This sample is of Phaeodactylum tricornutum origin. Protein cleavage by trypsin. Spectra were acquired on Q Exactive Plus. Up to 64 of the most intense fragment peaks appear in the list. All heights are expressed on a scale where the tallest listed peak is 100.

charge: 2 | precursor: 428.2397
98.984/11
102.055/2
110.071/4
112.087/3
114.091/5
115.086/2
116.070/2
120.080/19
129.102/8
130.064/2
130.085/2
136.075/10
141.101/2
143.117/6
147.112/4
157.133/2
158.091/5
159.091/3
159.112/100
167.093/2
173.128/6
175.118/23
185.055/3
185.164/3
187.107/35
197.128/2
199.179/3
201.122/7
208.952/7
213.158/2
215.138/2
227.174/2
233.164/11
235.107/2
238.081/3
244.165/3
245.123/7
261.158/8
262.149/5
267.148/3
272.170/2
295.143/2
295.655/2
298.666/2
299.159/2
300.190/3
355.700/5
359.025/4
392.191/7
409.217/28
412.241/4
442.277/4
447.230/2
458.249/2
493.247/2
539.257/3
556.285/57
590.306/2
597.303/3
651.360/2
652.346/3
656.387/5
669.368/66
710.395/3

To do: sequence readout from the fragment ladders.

A neutral mass of 854.465 Da follows from the precursor at m/z 428.2397 with charge 2+.

Here is the y series, read from the C-terminus and starting from water plus a proton (19.018):
y1 175.118: +156.100 = R
y2 262.149: +87.031 = S
y3 409.217: +147.068 = F
y4 556.285: +147.068 = F
y5 669.368: +113.083 = L/I
How far from the last y ion to MH+? 186.10 = possibly S + V (order not shown)

b ions, from the N-terminus, starting at a proton (1.007):
b2 187.107: +186.100 = possibly S + V (order not shown)
b3 300.190: +113.083 = L/I

These singly charged ions give only part of the sequence: [gap 186.100]LFFSR. Read L as L or I.

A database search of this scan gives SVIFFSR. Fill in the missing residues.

SV weighs 186.100, for the gap of 186.100.
Its calculated mass is 854.465 Da, and the precursor gives 854.465.

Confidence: 99%
Peak labels: imm(R-NH3) (112.087); imm(F) (120.080); y1-NH3 (158.091); a2 (159.112); y1 (175.118); internal VI-CO (185.164); b2 (187.107); internal VI (213.158); internal IF-CO (233.164); internal FS (235.107); y2-NH3 (245.123); internal IF (261.158); y2 (262.149); internal FF-CO (267.148); internal FF (295.143); b3 (300.190); y3-NH3 (392.191); y3 (409.217); y4-NH3 (539.257); y4 (556.285); y5-H2O (651.360); y5-NH3 (652.346); y5 (669.368)